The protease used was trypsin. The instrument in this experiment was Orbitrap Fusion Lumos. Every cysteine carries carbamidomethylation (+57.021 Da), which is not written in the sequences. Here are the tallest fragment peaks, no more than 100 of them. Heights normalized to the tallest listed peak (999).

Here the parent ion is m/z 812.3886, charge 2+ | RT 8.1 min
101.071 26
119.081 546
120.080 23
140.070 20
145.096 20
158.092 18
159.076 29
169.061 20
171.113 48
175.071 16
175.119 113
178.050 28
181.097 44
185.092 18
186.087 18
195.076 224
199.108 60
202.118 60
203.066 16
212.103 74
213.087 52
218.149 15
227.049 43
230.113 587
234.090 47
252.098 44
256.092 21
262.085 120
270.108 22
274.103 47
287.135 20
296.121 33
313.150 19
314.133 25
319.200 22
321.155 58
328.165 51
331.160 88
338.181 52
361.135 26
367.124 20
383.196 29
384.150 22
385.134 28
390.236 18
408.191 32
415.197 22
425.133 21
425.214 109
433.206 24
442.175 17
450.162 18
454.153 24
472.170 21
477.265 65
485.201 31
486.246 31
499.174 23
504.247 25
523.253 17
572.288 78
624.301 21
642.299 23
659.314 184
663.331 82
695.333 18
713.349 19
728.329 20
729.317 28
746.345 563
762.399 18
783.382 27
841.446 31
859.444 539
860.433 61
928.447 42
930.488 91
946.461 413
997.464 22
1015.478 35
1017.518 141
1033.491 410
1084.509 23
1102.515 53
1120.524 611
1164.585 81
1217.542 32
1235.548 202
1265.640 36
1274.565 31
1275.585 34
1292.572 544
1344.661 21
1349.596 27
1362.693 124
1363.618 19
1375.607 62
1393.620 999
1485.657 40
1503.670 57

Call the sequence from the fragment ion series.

Given a precursor m/z of 812.3886 and a charge of 2+, the neutral mass equals 1622.763 Da.

y ions read from the C-terminal end; the starting point is water plus a proton (19.018):
y2 218.149: +199.131 = possibly A + K (order not shown)
y3 319.200: +101.051 = T
y4 390.236: +71.036 = A
y5 477.265: +87.029 = S
y 663.331: +186.066 = possibly W, or A + D, or E + G (order not shown)
y 762.399: +99.068 = V
y 859.444: +97.045 = P
y 930.488: +71.044 = A
y 1017.518: +87.030 = S
y 1164.585: +147.067 = F
y 1265.640: +101.055 = T
y 1362.693: +97.053 = P
Delta (MH+ - last y): 261.08 = possibly C(+57.02) + T, or M(+15.99) + N (order not shown)

Combined: [261.08 Da]PTFSAPV[186.066 Da]SAT[199.131 Da]. These steps give only the mass of each gap.

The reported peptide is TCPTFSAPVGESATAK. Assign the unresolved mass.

Gap 261.08 -> TC[Carbamidomethyl] (261.078)
Gap 186.066 -> GE (186.064)
Gap 199.131 -> AK (199.132)
Whole peptide: calculated 1622.761 Da, measured 1622.763.

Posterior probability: 99%
Assignments: 120.080 [immonium F] | 218.149 [y2] | 234.090 [a2] | 262.085 [b2] | 319.200 [y3] | 390.236 [y4] | 442.175 [b4-H2O] | 477.265 [y5] | 663.331 [y7] | 762.399 [y8] | 841.446 [y9-H2O] | 859.444 [y9] | 930.488 [y10] | 1017.518 [y11] | 1164.585 [y12] | 1265.640 [y13] | 1344.661 [y14-H2O] | 1362.693 [y14]